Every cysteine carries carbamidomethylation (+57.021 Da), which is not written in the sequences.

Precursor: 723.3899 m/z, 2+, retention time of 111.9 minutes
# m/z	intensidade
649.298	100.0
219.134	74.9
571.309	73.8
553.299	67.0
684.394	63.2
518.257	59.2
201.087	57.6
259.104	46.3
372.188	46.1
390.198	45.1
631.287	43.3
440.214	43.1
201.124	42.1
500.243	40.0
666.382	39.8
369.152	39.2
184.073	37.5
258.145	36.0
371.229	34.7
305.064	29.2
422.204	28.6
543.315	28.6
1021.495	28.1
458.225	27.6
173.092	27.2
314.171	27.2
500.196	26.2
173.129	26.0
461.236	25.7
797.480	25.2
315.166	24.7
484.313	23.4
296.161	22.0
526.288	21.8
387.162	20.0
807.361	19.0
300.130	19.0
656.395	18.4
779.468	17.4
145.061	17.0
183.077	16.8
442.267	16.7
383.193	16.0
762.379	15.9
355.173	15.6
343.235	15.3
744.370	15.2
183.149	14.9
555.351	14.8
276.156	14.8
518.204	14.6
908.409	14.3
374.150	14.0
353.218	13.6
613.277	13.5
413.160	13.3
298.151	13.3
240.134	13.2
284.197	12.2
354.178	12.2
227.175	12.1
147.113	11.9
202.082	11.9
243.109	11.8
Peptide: EALSGLLIMGAGGGSL
Confidence: 99%
Competing matches: none
PTMs: none; Chemical formula: C62H108N16O21S; Monoisotopic mass: 1444.7596 Da; Error: +3.9 ppm; Matched intensity: 73%; Organism: Mus musculus; Neutral mass: 1444.765 Da; Termini: one end was not made by the enzyme; Order not fixed by the main ion series: E1-A2, S4-G5, S15-L16
Labelled peaks: 145.061 = int(SG), 173.092 = a2, 183.077 = b2-H2O, 184.073 = int(GGS-H2O), 201.087 = b2, 201.124 = y2-H2O, 202.082 = int(GGS), 219.134 = y2, 227.175 = int(LL), 243.109 = int(GAGG), 258.145 = y3-H2O, 259.104 = int(GGGS), 276.156 = y3, 284.197 = int(GLL), 296.161 = b3-H2O, 314.171 = b3, 315.166 = y4-H2O, 371.229 = int(LSGL), 372.188 = y5-H2O, 383.193 = b4-H2O, 390.198 = y5, 440.214 = b5-H2O, 458.225 = b5, 461.236 = y6, 500.243 = y7-H2O, 518.257 = y7, 543.315 = a6, 553.299 = b6-H2O, 571.309 = b6, 631.287 = y8-H2O, 649.298 = y8, 656.395 = a7, 666.382 = b7-H2O, 684.394 = b7, 744.370 = y9-H2O, 762.379 = y9, 779.468 = b8-H2O, 797.480 = b8

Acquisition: The sample was taken from Mus musculus. Sample details: material: cerebrospinal fluid. Peptides were generated by digestion with trypsin. Fragmentation by HCD; spectra measured on Q Exactive HF.